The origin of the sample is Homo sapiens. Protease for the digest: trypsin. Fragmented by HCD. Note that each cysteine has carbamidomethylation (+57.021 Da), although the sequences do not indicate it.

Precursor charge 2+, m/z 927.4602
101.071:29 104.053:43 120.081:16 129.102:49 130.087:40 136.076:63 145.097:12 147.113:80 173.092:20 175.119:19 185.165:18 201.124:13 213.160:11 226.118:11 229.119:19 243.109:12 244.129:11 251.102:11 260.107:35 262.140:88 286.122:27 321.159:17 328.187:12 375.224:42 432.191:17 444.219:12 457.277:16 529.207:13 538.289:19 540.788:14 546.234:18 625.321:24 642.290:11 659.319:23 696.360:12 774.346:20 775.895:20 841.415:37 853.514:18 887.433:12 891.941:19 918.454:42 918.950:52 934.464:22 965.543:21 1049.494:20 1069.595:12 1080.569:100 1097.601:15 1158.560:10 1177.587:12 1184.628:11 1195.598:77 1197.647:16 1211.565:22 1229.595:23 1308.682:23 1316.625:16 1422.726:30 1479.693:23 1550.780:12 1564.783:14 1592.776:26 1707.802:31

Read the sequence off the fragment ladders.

Precursor (2+) at m/z 927.4602: neutral mass 1852.906 Da.

With water plus a proton (19.018) as the starting point, the y ladder from the C-terminus reads:
y1 147.113: +128.095 = K
y2 262.140: +115.027 = D
y3 375.224: +113.084 = L/I
y4 538.289: +163.065 = Y
y5 625.321: +87.032 = S
y6 696.360: +71.039 = A
y8 965.543: +269.183 = a mass that would fit L/I + R
y9 1080.569: +115.026 = D
y10 1195.598: +115.029 = possibly D
y11 1308.682: +113.084 = L/I
y12 1422.726: +114.044 = N
y13 1550.780: +128.054 = Q
The gap from the last y ion to the whole peptide (MH+) is 303.13, which corresponds to a mass that would fit M(+15.99) + R

b ions read from the N-terminal end; the starting point is a proton (1.007):
b2 173.092: +172.085 = a mass that would fit A + T
b4 432.191: +259.099 = a mass that would fit C(+57.02) + V, or M + Q
b5 546.234: +114.043 = N
b6 659.319: +113.085 = L/I
b7 774.346: +115.027 = possibly D
b 1158.560: +384.214 = residues left unassigned
b 1229.595: +71.035 = A
b 1316.625: +87.030 = S
b 1479.693: +163.068 = Y
b 1592.776: +113.083 = L/I
b 1707.802: +115.026 = D
Mass difference, last b ion to MH+ minus H2O: 128.10 = K

Across the two ladders, b 173.092 to the complement of y 1550.780: 131.05 = M

These steps get as far as [gap 172.085]MQNL[gap 115.027]D[gap 269.183]ASYLDK, leaving the gaps open. I and L are not distinguished.

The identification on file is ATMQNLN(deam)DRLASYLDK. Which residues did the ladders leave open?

- AT: calculated 172.085, observed 172.085
- N(deam): calculated 115.027, observed 115.027
- RL: calculated 269.185, observed 269.183
Its calculated mass is 1852.899 Da, and the precursor gives 1852.906.

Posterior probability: 0.99
Peak identities:
147.11 → y1+
262.14 → y2+
375.22 → y3+
538.29 → y4+
625.32 → y5+
696.36 → y6+
965.54 → y8+
1080.57 → y9+
540.79 → y9++
1195.60 → y10+
1308.68 → y11+
1422.73 → y12+
1550.78 → y13+
775.90 → y13++
841.42 → y14++
891.94 → y15++
173.09 → b2+
432.19 → b4+
546.23 → b5+
659.32 → b6+
774.35 → b7+
1158.56 → b10+
1229.60 → b11+
1316.63 → b12+
1479.69 → b13+
1592.78 → b14+
1707.80 → b15+
129.10 → y1-H2O+
130.09 → y1-NH3+
244.13 → y2-H2O+
1177.59 → y10-H2O+
286.12 → b3-H2O+
529.21 → b5-NH3+
642.29 → b6-NH3+
145.10 → a2+
1564.78 → a14+
918.45 → prec-H2O++
918.95 → prec-NH3++
201.12 → int(LN(deam)-CO)
229.12 → int(LN(deam))
243.11 → int(QN)
251.10 → int(SY)
260.11 → int(MQ)
101.07 → imm Q
104.05 → imm M
136.08 → imm Y